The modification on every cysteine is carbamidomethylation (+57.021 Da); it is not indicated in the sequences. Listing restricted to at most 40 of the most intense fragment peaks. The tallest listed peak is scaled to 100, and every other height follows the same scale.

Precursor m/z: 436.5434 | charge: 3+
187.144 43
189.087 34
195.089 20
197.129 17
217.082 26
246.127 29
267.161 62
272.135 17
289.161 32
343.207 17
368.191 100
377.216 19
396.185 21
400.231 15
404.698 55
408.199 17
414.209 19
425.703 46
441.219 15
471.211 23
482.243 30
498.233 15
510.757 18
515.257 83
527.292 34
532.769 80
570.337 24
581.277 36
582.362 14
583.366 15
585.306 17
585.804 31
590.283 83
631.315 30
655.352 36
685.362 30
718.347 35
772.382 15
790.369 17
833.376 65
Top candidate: GADTLDSDRTTR
Estimated confidence: very high
Mods: none | Error: -2.3 ppm | Intensity explained: 50% | Cleavages seen: 7 of 11 | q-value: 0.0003 | Source protein: Kinesin-like protein (LMXM_13_1610, E9API5) | Position in protein: 425-436 | Organism: Leishmania mexicana | Neutral mass: 1306.608 Da | Residues whose order the peaks leave open: G1-A2, S7-D8, T10-R12
Identified fragments:
189.087,DT-CO internal
217.082,DT internal
267.161,y(4)++
272.135,DR internal
368.191,y(6)++
377.216,y(3)
425.703,y(7)++
482.243,y(8)++
532.769,y(9)++
581.277,y(10)-H2O++
590.283,y(10)++
631.315,y(5)-NH3
718.347,y(6)-NH3
833.376,y(7)-NH3

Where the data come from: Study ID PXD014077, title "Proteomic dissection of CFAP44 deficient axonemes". Organism(s): Leishmania mexicana MHOM/GT/2001/U1103. Recorded for this sample: strain: MHOM/GT/2001/U1103 Cas9 T7; material: flagellar skeletons (axonemes) of promastigotes; genotype: parental (Cas9 T7); extract: detergent- and salt-insoluble flagellar skeleton fraction. The protease here was trypsin. Fragmentation by HCD; spectra measured on Q Exactive.